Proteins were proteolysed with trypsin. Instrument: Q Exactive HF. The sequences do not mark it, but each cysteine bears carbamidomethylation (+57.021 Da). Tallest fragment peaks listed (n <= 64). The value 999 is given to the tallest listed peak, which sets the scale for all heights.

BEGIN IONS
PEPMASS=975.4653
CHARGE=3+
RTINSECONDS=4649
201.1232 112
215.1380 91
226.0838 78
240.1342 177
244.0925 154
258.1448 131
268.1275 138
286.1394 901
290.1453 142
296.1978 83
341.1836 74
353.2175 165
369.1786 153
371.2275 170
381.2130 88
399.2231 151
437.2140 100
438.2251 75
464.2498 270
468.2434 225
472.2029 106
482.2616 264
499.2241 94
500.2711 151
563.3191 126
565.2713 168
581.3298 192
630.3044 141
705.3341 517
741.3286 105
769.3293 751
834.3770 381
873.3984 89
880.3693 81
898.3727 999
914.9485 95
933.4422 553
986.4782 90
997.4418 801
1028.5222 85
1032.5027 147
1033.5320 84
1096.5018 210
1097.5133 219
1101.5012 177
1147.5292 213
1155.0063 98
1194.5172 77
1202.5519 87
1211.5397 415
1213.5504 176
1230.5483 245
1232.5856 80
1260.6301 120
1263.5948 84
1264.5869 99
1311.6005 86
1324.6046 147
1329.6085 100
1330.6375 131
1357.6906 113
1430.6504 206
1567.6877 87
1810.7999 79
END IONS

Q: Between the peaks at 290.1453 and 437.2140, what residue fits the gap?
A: For a gap of 147.0687, the match is phenylalanine (F), with residue mass 147.0684.

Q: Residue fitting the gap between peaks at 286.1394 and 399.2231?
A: Delta = 113.0837; match: leucine or isoleucine (L/I) (residue mass 113.0841).

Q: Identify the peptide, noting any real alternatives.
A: EGVITVEDGKSLENELDVVEGM[Oxidation]QFDR
How sure: confident, 99%

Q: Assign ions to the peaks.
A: 898.3727 = y7, 286.1394 = b3, 997.4418 = y8, 769.3293 = y6, 933.4422 = y8-CH4SO, 705.3341 = y6-CH4SO, 1211.5397 = y10, 834.3770 = y7-CH4SO, 482.2616 = b5-H2O, 1097.5133 = y9 isotope, 1147.5292 = y10-CH4SO, 1096.5018 = y9, 581.3298 = b6-H2O, 371.2275 = a4, 565.2713 = y4, 244.0925 = int. EN, 399.2231 = b4, 500.2711 = b5, 1324.6046 = y11, 290.1453 = y2, 268.1275 = b3-H2O, 258.1448 = a3, 1357.6906 = b13, 201.1232 = int. TV, 472.2029 = int. NELD, 437.2140 = y3, 1155.0063 = y20-NH3++, 914.9485 = b17++, 499.2241 = y8++, 215.1380 = int. IT, 381.2130 = b4-H2O, 1567.6877 = y13, 1311.6005 = y23-NH3++, 1028.5222 = b10, 1263.5948 = y22++, 880.3693 = y7-H2O, 226.0838 = int. EN-H2O, 1194.5172 = y10-NH3